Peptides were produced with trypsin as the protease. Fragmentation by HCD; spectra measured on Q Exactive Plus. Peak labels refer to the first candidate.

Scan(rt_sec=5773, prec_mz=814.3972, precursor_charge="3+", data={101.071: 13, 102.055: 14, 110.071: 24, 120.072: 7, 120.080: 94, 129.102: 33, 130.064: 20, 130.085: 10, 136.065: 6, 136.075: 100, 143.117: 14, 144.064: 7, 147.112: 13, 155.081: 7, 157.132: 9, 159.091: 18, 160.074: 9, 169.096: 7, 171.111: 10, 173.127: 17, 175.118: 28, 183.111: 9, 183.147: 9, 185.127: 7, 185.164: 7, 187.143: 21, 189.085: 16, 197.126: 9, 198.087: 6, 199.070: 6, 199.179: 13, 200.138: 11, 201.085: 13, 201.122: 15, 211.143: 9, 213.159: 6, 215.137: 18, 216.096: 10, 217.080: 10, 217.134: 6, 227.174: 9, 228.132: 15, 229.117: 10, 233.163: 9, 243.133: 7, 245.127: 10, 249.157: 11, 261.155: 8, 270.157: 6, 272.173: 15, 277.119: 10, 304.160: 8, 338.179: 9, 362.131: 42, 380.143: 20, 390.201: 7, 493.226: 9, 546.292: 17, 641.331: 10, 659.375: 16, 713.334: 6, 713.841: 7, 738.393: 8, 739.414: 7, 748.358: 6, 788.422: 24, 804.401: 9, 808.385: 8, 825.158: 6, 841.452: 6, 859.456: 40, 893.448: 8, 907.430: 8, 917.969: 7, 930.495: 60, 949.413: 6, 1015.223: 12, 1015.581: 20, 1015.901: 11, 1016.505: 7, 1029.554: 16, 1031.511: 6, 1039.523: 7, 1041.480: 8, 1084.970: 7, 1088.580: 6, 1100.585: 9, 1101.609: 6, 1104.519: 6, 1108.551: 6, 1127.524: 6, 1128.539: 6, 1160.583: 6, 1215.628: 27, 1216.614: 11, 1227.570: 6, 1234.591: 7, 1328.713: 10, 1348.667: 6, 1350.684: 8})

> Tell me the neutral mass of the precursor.
2440.170 Da, calculated as (m/z − 1.00728) × 3.

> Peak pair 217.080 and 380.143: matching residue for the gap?
gap=163.063; residue=tyrosine (Y); residue mass=163.063

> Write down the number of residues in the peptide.
20 residues long.

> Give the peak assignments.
{"175.118": "y1", "304.160": "y2", "546.292": "y3", "659.375": "y4", "788.422": "y5", "859.456": "y6", "930.495": "y7", "1029.554": "y8", "1100.585": "y9", "1215.628": "y10", "1328.713": "y11", "738.393": "y12++", "917.969": "y15++", "1031.511": "y17++", "217.080": "b2", "380.143": "b3", "493.226": "b4", "841.452": "y6-H2O", "1104.519": "y18-NH3++", "199.070": "b2-H2O", "362.131": "b3-H2O", "189.085": "a2", "808.385": "prec-H2O+++", "143.117": "AV-CO internal", "171.111": "AV internal", "198.087": "NT-H2O internal", "200.138": "LN-CO internal", "201.085": "AE internal", "201.122": "ID-CO internal", "215.137": "EL-CO internal", "216.096": "NT internal", "228.132": "LN internal", "229.117": "ID internal", "243.133": "EL internal", "277.119": "EF internal", "390.201": "EFI internal", "102.055": "immonium E", "120.080": "immonium F", "136.075": "immonium Y"}

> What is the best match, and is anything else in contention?
DTYLNTEEFIDAVAAELK(gg)ER
How sure: high, 99%

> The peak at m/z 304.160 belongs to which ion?
That's y2 at m/z 304.160, in other words the last 2 residues (ER), charge 1+.

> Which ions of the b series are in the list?
b2, b3 and b4.

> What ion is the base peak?
The annotation at m/z 136.075 is immonium Y, which stands for the immonium ion of tyrosine.